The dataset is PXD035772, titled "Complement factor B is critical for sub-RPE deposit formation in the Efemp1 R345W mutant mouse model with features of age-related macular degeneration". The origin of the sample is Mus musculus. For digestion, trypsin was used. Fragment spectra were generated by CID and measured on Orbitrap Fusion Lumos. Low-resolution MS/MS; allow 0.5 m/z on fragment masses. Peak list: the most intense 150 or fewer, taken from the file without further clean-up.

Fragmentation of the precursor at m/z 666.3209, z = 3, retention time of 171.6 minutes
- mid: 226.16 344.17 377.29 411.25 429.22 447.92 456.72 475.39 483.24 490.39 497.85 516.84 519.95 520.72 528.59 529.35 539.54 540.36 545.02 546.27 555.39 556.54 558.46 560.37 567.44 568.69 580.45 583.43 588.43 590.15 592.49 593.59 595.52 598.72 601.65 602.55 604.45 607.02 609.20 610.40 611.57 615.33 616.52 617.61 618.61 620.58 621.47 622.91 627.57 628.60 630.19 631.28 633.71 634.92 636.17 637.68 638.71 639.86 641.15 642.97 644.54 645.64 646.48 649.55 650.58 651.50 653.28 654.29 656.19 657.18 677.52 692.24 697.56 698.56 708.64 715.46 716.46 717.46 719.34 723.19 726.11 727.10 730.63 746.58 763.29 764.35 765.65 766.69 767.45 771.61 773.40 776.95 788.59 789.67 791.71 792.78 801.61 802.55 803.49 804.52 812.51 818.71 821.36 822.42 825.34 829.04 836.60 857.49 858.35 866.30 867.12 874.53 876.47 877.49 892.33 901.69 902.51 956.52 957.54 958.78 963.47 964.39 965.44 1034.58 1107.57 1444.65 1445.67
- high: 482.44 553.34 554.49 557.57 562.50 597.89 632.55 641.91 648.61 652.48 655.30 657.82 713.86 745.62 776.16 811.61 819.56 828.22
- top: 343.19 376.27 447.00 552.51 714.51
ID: (+229.16)-NM(+15.99)C(+57.02)GLAAC(+57.02)ASYPIPQV - fairly confident
Modified residues: a TMT 6/10/11-plex tag on the N-terminus, oxidation on M2, carbamidomethylation on C3 and carbamidomethylation on C8 | Calculated mass: 1995.9419 Da | Precursor mass error: -0.5 ppm | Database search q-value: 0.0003 | Protein match: Pro-cathepsin H (Ctsh, P49935) | Protein's organism: Mus musculus | Neutral mass: 1995.941 Da | Order not fixed by the main ion series: N1-L5, Q15-V16
Marked peaks: 343.19 y3 | 562.50 b8(2+) | 597.89 b9(2+) | 632.55 b10-H2O(2+) | 713.86 b11-H2O(2+) | 716.46 y6 | 771.61 b12(2+) | 803.49 y7 | 804.52 y7 M+1 | 821.36 b5 | 822.42 b5 M+1 | 828.22 b13(2+) | 874.53 y8 | 876.47 b14(2+) | 892.33 b6 | 963.47 b7 | 1034.58 y9 | 1444.65 b11